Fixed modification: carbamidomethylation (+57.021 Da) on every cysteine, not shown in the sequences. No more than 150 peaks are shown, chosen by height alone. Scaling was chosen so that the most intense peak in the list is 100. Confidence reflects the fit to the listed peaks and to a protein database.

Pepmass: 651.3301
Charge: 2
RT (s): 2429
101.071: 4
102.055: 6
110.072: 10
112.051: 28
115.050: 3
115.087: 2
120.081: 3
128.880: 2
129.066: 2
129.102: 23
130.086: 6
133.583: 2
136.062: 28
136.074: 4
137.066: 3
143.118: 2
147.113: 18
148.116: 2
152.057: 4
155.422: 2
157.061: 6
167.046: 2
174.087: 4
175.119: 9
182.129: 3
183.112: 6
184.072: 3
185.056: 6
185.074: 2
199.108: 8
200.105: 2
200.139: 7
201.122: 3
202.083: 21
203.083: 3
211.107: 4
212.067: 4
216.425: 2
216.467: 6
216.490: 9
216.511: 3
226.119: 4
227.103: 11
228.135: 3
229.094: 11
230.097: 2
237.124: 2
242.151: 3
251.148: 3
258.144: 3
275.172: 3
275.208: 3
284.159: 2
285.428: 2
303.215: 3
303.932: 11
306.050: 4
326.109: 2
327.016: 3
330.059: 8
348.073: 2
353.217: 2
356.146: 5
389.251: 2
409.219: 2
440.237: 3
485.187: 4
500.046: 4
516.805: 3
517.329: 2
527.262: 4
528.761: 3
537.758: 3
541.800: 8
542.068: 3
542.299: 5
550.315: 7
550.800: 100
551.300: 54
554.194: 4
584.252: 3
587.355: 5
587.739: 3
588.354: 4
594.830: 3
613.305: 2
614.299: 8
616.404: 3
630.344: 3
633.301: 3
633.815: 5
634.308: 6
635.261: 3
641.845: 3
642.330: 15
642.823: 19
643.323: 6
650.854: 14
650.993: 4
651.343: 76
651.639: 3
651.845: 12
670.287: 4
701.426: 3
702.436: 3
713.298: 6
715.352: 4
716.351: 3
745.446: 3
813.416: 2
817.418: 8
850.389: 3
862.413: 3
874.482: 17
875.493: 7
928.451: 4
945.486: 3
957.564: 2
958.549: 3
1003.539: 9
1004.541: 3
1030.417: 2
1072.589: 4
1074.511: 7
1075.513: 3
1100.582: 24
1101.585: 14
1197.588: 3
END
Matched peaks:
147.113,y1 +K
275.208,y2 +K
616.404,y5 +VEL
745.446,y6 +E
874.482,y7 +E
1003.539,y8 +E
1100.582,y9 +P
550.800,y9 2+
202.083,b2 +SN
129.102,y1-H2O
130.086,y1-NH3
184.072,b2-H2O
185.056,b2-NH3
174.087,a2
642.330,prec-H2O 2+
642.823,prec-NH3 2+
356.146,PEE internal
485.187,PEEE internal
713.298,PEEEVE internal
102.055,imm E
148.116,y1 isotope
203.083,b2 isotope
551.300,y9 2+ isotope
643.323,prec-NH3 2+ isotope
875.493,y7 isotope
1004.541,y8 isotope
1101.585,y9 isotope
What it could be:
1) SNPEEEVELKK [very likely, 90%]
Calculated monoisotopic mass: 1300.6511 Da
Share of listed intensity explained: 42%
Cleavages seen: 7 of 10
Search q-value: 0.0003
Source protein: BAG family molecular chaperone regulator 1 (Bag1, Q60739)
Residues: 232-242
Species: Mus musculus
Precursor neutral mass: 1300.646 Da
Residues the ladder does not order: S1-N2, V7-L9

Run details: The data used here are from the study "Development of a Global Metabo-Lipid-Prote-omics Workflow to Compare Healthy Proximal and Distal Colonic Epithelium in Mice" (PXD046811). Origin (species): Mus musculus. Recorded for this sample: genotype: wild type; health: healthy. Protein digestion was performed with trypsin. Spectra from Q Exactive HF-X, fragmentation method HCD.